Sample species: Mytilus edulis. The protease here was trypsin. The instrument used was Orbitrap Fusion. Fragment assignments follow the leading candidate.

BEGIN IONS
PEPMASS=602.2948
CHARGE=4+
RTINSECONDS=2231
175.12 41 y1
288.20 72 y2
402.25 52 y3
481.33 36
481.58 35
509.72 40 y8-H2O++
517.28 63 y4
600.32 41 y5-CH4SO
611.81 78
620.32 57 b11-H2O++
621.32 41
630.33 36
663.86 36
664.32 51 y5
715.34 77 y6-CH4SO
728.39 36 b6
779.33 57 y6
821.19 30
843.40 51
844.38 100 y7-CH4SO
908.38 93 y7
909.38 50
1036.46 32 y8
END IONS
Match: DKNKLEIQNSSIQEDM[+15.9949]N[+0.9840]NLR
ID confidence: toss-up, 60%
Could also be: DKNKLEIQNSSIQEDM[+15.9949]NN[+0.9840]LR (long shot, 30%)
These differ only in where the modification sits.